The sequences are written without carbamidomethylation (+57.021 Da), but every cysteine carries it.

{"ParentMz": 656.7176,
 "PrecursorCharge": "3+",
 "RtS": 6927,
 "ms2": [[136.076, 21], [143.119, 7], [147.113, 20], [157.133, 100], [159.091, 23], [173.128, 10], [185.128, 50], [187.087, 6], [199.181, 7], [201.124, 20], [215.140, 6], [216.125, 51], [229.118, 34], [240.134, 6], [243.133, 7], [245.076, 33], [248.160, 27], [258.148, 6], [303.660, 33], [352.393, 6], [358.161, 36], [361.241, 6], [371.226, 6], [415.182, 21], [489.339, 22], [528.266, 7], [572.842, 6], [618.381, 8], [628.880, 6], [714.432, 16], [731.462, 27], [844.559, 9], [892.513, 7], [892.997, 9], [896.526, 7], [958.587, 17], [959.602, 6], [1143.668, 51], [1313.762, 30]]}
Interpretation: AIIDELGLGQNILEKITK, probability 99%
Modifications: none | Elemental formula: C88H154N22O28 | Monoisotopic mass: 1967.1303 Da | Precursor mass error: +0.3 ppm | Intensity explained: 73% | Backbone bonds with an ion: 12 of 17 | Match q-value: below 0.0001 | Species: Streptococcus mutans | Neutral mass: 1967.131 Da | Residues the ladder does not order: A1-I2, I3-L6, G9-Q10
Ions assigned: 147.113 [y(1)], 157.133 [a(2)], 185.128 [b(2)], 201.124 [int ID-CO], 215.140 [int IT], 229.118 [int ID], 243.133 [int EL], 245.076 [int DE], 248.160 [y(2)], 358.161 [int IDE], 361.241 [y(3)], 371.226 [int LEK], 415.182 [int DELG], 489.339 [y(4)], 618.381 [y(5)], 628.880 [y(11)++], 714.432 [y(6)-NH3], 731.462 [y(6)], 844.559 [y(7)], 892.513 [y(16)++], 958.587 [y(8)], 1143.668 [y(10)], 1313.762 [y(12)]

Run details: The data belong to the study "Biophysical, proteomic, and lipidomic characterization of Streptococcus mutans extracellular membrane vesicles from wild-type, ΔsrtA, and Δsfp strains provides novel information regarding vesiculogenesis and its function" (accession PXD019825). The sample was taken from Streptococcus mutans serotype C. Protease for the digest: trypsin. These spectra were measured on Q Exactive HF.